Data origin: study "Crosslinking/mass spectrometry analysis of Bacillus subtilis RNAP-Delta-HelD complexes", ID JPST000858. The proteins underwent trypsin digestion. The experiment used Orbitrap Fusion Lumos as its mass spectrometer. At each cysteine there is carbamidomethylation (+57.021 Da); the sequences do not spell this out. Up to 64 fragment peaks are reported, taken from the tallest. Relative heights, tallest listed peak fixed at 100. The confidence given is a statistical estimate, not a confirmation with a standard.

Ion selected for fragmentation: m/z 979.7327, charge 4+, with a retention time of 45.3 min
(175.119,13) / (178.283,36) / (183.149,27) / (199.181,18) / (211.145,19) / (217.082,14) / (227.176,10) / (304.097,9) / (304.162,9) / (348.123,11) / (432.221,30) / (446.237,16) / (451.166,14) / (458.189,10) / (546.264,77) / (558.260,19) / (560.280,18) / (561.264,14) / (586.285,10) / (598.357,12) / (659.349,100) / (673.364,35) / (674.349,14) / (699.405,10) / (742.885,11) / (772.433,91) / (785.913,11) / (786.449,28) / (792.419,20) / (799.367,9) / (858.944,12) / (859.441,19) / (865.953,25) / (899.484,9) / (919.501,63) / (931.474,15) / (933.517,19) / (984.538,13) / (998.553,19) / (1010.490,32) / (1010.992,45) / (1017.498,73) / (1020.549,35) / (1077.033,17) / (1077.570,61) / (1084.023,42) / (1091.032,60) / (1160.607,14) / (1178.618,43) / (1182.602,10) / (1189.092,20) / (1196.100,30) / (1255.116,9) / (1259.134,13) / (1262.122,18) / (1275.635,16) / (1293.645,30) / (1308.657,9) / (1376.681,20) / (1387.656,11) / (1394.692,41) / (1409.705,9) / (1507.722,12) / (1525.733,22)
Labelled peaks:
| m/z | ion |
|---|---|
| 175.119 | y1 |
| 183.149 | int PI-CO |
| 199.181 | a2 |
| 211.145 | int PI |
| 217.082 | int TD |
| 227.176 | b2 |
| 304.097 | int MGD |
| 304.162 | y2 |
| 348.123 | int MTD |
| 432.221 | y4 |
| 451.166 | int FMGD |
| 546.264 | y5 |
| 558.260 | int PIMTD |
| 598.357 | b5 |
| 659.349 | y6 |
| 699.405 | b6 |
| 742.885 | b13^2+ |
| 772.433 | y7 |
| 792.419 | b14^2+ |
| 859.441 | y16-H2O^2+ |
| 865.953 | b15^2+ |
| 919.501 | y8 |
| 931.474 | b16^2+ |
| 984.538 | b9 |
| 1017.498 | b18^2+ |
| 1020.549 | y9 |
| 1077.570 | y10 |
| 1091.032 | b19^2+ |
| 1160.607 | y11-H2O |
| 1178.618 | y11 |
| 1196.100 | b21^2+ |
| 1275.635 | y12-H2O |
| 1293.645 | y12 |
| 1376.681 | y13-H2O |
| 1394.692 | y13 |
| 1507.722 | y14-H2O |
| 1525.733 | y14 |
Match: LINKETGEVKDQEVFMGDFPIMTDTGTFIINGAER
Confidence: 0.99
Chemical formula: C172H271N43O57S2
Precursor mass error: -1.4 ppm
Share of listed intensity explained: 69%
Backbone bonds with an ion: 23 of 34
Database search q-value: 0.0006
Order taken from the database: N3-E5, G7-V9, K10-E13, G17-D18, P20-I21, G32-A33